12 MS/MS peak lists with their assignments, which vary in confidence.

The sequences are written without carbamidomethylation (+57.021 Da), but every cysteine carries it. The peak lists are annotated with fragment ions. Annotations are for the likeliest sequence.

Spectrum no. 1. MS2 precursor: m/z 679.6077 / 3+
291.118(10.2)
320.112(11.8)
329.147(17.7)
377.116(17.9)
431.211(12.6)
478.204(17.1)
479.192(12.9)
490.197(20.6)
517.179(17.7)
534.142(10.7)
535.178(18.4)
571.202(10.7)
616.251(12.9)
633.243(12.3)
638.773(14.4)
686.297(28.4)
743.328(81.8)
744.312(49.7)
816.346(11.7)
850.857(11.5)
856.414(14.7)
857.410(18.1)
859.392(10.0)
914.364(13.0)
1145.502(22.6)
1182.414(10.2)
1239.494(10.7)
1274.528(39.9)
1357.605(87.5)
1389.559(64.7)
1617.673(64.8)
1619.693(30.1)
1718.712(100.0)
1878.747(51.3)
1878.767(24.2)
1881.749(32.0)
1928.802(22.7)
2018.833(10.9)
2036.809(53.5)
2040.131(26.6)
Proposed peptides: not identified
Observed mass: 2035.801 Da

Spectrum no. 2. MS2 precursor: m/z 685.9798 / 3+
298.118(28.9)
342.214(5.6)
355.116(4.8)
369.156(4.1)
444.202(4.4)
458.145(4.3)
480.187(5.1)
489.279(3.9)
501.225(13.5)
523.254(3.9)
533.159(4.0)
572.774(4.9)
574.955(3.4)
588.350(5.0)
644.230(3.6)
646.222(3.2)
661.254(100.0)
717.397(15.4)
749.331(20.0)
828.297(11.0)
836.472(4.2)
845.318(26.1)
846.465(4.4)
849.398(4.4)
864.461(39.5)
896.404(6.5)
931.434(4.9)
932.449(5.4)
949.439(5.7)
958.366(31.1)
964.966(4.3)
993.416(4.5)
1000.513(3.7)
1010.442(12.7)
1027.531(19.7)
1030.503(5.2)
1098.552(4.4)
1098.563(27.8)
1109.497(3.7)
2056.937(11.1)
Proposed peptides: not identified
Observed mass: 2054.918 Da

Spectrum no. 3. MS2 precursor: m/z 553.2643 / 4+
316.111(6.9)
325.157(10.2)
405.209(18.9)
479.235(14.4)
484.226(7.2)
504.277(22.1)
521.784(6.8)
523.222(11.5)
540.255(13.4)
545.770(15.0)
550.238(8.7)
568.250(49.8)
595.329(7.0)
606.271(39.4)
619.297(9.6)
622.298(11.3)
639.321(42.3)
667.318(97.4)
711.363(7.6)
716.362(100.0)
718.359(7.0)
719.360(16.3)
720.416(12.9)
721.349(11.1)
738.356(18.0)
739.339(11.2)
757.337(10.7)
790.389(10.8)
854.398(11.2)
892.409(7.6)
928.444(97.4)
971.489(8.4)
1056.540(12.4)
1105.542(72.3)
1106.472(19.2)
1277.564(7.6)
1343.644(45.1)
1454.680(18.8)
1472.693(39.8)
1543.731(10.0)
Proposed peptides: unknown
Observed mass: 2209.028 Da

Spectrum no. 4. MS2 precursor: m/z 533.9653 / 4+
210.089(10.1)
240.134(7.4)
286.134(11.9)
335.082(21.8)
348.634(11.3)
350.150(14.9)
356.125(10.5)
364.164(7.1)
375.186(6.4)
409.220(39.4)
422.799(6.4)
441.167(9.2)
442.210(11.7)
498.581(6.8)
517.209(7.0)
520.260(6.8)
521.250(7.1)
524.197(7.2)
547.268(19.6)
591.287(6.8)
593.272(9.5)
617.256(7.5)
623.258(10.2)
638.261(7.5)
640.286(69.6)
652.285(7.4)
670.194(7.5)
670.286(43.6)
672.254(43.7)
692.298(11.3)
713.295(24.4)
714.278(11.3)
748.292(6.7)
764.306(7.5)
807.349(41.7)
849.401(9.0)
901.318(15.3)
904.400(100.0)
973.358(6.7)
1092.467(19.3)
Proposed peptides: unassigned
Observed mass: 2131.832 Da

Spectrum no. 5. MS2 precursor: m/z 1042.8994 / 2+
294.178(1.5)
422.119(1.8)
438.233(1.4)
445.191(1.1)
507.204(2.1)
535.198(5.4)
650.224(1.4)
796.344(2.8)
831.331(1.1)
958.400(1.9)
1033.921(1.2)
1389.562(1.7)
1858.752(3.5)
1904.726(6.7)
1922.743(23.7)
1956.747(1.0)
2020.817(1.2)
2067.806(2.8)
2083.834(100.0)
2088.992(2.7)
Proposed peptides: no peptide assigned
Observed mass: 2083.784 Da

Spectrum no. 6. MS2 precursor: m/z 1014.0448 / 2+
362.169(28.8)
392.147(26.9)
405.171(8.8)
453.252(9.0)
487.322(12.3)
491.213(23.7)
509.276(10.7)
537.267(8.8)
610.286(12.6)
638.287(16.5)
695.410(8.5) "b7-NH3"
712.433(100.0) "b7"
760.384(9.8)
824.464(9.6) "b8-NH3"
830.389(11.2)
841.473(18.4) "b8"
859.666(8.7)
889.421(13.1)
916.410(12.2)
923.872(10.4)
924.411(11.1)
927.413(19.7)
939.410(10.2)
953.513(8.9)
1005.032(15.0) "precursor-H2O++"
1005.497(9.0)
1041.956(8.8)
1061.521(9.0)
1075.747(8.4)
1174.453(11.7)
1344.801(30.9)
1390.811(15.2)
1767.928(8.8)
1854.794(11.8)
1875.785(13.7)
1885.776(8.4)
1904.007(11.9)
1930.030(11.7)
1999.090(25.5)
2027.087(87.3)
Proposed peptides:
#1 IAVDKKGEANFFTSQMIK 30%
#2 CLDALAALRHAKWFQAR 5%
#3 something unlisted 65%
More than one sequence is compatible with the scan.
Observed mass: 2026.075 Da

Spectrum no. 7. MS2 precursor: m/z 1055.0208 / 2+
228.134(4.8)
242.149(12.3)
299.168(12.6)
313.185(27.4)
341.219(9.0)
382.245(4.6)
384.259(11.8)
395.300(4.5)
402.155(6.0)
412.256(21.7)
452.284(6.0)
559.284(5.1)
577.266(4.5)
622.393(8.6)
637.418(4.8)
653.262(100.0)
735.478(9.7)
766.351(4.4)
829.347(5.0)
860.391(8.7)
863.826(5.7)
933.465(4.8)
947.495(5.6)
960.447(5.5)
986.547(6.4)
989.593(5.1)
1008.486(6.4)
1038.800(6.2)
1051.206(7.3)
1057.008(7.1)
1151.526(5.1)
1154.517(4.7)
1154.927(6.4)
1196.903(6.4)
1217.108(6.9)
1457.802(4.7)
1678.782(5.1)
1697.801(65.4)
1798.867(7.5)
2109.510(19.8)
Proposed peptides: not identified
Observed mass: 2108.027 Da

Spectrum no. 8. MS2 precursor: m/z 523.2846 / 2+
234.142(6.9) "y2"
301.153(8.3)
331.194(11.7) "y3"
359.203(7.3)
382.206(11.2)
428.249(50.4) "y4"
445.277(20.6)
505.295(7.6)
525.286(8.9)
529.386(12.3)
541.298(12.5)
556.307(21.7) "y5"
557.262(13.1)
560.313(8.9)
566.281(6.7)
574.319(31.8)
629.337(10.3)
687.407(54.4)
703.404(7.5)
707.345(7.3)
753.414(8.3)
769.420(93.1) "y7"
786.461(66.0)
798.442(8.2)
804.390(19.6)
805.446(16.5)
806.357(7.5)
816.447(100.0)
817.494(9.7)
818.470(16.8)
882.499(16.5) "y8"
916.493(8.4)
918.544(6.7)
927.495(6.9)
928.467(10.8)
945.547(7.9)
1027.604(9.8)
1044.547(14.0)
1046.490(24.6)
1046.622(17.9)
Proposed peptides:
#1 YLVNQPPSK 90%
PTMs: none | Monoisotopic mass: 1044.5604 Da | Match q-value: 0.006 | Source protein: Long-chain fatty acid transport protein 3 (SLC27A3, Q5K4L6) | Observed mass: 1044.555 Da

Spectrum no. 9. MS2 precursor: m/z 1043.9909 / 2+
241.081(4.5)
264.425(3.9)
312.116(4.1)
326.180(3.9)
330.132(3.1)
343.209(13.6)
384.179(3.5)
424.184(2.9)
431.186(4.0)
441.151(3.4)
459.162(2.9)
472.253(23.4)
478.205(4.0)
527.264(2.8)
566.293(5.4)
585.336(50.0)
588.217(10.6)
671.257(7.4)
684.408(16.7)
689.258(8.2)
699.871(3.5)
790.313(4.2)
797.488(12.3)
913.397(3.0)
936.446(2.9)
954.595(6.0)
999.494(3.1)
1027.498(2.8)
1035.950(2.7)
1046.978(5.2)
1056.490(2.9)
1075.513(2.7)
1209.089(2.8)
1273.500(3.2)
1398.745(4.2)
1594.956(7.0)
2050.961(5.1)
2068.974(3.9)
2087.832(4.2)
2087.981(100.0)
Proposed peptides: no reliable match
Observed mass: 2085.967 Da

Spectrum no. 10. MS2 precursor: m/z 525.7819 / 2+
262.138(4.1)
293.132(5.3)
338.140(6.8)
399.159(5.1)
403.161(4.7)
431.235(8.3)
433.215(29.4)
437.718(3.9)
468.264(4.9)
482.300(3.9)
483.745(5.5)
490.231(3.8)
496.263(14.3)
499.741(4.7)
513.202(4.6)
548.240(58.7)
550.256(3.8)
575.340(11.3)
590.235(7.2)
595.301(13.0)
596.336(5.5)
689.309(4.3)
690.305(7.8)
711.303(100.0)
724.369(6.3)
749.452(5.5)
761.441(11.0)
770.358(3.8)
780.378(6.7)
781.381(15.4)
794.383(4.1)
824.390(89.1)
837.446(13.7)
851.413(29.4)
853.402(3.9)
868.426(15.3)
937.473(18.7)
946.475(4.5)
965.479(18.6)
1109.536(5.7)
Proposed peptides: not identified
Observed mass: 1049.549 Da

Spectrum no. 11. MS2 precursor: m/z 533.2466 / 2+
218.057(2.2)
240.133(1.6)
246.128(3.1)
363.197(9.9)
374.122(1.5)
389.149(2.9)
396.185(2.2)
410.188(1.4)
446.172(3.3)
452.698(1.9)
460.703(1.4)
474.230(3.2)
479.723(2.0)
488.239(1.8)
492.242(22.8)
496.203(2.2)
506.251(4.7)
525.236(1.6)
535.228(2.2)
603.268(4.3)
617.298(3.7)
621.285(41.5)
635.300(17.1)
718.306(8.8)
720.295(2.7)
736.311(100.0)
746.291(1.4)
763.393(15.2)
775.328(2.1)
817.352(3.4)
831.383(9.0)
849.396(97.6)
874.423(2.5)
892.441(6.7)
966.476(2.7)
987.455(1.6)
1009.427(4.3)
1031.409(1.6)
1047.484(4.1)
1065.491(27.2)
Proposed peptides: no confident match
Observed mass: 1064.479 Da

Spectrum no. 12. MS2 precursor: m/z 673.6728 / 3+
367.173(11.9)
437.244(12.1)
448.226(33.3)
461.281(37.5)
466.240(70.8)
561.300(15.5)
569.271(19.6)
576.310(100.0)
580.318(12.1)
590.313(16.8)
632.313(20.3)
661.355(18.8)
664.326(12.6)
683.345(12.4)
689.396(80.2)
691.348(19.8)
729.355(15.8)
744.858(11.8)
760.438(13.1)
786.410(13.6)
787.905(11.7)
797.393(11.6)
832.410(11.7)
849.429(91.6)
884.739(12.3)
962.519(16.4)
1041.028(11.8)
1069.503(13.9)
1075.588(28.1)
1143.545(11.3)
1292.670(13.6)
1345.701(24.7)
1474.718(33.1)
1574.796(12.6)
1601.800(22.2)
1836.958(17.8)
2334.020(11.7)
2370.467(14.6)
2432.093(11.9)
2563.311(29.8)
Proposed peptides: no peptide assigned
Observed mass: 2017.997 Da

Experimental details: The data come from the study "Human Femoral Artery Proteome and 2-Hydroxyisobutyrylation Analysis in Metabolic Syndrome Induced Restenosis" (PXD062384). Species: Homo sapiens. Proteins were digested with trypsin. For these measurements the instrument was timsTOF Pro. Note that fragments of known charge are reported as if singly charged.